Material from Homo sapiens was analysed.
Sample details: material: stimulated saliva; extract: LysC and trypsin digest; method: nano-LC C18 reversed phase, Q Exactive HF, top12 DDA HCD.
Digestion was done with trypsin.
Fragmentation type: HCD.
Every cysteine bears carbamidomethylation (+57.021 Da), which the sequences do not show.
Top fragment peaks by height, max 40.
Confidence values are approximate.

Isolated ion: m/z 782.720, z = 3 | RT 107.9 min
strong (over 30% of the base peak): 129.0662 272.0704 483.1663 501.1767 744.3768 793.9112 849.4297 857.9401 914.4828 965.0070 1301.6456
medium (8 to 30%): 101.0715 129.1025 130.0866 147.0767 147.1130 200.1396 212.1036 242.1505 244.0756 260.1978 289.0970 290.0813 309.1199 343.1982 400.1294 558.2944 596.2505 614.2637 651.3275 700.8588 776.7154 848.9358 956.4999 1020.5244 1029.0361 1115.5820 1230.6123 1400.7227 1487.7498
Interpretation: Q(+0.98)CQTLQVSVADAEQRGENALK
ID confidence: 0.95
Other candidates: none found
Mods: deamidation on Q1 | Explained intensity: 82% | Bonds covered: 12 of 20 | Organism: Homo sapiens | Precursor neutral mass: 2345.138 Da
Fragment assignments: imm(Q) 101.0715 | y_1-H2O 129.1025 | y_1-NH3 130.0866 | y_1 147.1130 | int LQ 242.1505 | y_2 260.1978 | b_2-H2O 272.0704 | int CQ 289.0970 | b_2 290.0813 | int QTL 343.1982 | b_3-H2O 400.1294 | b_4-H2O 501.1767 | y_10++ 558.2944 | b_5-H2O 614.2637 | y_12++ 651.3275 | y_13++ 700.8588 | y_14++ 744.3768 | precursor-H2O+++ 776.7154 | y_15++ 793.9112 | y_16-H2O++ 848.9358 | y_16-NH3++ 849.4297 | y_16++ 857.9401 | y_17++ 914.4828 | y_18-NH3++ 956.4999 | y_18++ 965.0070 | y_19-NH3++ 1020.5244 | y_19++ 1029.0361 | y_10 1115.5820 | y_11 1230.6123 | y_12 1301.6456 | y_13 1400.7227 | y_14 1487.7498